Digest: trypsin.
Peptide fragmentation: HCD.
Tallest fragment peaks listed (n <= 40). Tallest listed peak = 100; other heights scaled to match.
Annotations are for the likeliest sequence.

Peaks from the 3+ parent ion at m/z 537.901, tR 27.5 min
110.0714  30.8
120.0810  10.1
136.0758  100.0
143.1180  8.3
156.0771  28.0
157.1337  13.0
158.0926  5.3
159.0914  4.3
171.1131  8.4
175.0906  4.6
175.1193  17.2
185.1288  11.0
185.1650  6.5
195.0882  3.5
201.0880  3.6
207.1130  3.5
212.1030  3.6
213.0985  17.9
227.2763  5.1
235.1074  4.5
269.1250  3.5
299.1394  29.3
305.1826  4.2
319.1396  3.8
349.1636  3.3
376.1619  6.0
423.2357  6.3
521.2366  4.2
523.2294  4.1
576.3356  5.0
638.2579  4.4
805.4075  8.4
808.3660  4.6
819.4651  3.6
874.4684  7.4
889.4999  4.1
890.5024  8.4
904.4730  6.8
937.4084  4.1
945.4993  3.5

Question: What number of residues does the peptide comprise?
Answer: The peptide has 13 residues.

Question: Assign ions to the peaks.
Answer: 156.0771 y1 | 213.0985 y2 | 376.1619 y3 | 523.2294 y4 | 638.2579 y5 | 808.3660 y7 | 937.4084 y8 | 195.0882 y2-H2O | 299.1394 a2 | 143.1180 internal AV-CO | 171.1131 internal AV | 201.0880 internal EA | 212.1030 internal PN | 349.1636 internal PNH | 110.0714 imm(H) | 120.0810 imm(F) | 136.0758 imm(Y)

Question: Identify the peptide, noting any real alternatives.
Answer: YYPNHEAVDFYGH (0.99)

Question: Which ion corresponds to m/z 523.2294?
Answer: Ion y4 is the peak at m/z 523.2294: the last 4 residues (FYGH), charge 1+.